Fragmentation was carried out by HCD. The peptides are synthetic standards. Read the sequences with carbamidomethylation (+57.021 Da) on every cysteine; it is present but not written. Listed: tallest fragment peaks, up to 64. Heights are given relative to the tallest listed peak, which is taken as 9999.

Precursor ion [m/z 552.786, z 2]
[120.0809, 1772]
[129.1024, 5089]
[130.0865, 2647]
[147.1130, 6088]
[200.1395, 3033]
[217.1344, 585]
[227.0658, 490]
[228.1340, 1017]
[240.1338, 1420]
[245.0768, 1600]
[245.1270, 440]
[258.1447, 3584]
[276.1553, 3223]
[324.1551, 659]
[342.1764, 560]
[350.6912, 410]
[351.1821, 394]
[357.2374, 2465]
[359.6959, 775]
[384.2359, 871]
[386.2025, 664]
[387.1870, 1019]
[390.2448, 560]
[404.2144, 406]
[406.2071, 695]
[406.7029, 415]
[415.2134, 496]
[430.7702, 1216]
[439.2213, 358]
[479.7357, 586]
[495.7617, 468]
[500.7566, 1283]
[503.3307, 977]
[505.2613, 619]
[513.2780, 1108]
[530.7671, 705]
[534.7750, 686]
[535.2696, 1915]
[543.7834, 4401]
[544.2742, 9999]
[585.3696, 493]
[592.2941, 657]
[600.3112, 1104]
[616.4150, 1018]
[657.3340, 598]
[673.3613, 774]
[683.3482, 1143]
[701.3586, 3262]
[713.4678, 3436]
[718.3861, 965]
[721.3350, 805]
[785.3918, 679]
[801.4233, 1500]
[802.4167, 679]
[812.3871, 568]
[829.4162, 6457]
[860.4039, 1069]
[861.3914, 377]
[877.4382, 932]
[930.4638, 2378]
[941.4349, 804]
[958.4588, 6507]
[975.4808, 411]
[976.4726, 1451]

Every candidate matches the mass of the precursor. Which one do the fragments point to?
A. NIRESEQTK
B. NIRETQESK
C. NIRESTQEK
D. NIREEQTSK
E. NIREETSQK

Candidate C. Count the b and y ions that match: 13 for A, 11 for B, 19 for C, 11 for D and 11 for E.

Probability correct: 99%
Peak identities: 544.2742 precursor-NH3^2+, 958.4588 b8, 829.4162 b7, 147.1130 y1, 129.1024 y1-H2O, 543.7834 precursor-H2O^2+, 258.1447 y2-H2O, 701.3586 b6, 276.1553 y2, 200.1395 a2, 130.0865 y1-NH3, 930.4638 a8, 801.4233 a7, 683.3482 b6-H2O, 513.2780 b4, 600.3112 b5, 860.4039 y7-NH3, 387.1870 y3-NH3, 228.1340 b2, 877.4382 y7, 384.2359 b3, 721.3350 y6, 941.4349 b8-NH3, 673.3613 a6, 406.2071 b7-H2O^2+, 386.2025 y3-H2O, 592.2941 y5, 505.2613 y4, 479.7357 b8^2+, 812.3871 b7-NH3, 342.1764 b6-H2O^2+, 415.2134 b7^2+, 495.7617 y8^2+, 406.7029 b7-NH3^2+, 404.2144 y3, 351.1821 b6^2+, 439.2213 y7^2+